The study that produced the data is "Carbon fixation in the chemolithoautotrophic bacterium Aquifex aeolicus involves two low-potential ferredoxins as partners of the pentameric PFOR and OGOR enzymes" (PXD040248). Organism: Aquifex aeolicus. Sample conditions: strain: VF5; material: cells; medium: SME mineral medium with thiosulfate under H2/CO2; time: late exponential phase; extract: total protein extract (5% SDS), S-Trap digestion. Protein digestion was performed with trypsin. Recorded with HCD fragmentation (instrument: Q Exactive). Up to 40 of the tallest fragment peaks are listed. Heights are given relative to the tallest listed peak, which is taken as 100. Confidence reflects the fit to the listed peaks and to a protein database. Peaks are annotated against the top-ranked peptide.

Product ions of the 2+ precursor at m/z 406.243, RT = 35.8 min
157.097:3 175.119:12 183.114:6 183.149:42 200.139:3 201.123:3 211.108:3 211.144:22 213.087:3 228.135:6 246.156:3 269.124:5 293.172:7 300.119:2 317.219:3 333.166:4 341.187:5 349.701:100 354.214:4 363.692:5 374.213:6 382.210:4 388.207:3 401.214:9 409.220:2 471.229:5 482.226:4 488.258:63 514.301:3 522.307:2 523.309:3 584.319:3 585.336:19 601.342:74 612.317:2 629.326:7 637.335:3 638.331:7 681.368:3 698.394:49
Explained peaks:
175.119	y1
183.149	a2
200.139	internal LN-CO
211.144	b2
228.135	internal LN
246.156	y2
341.187	y6-NH3^2+
349.701	y6^2+
374.213	y3
471.229	y4-NH3
488.258	y4
584.319	y5-NH3
601.342	y5
681.368	y6-NH3
698.394	y6
First choice: LPLNQAR [secure, 99%]
Formula: C35H62N12O10
Intensity explained: 78%
Bond coverage: 6 of 6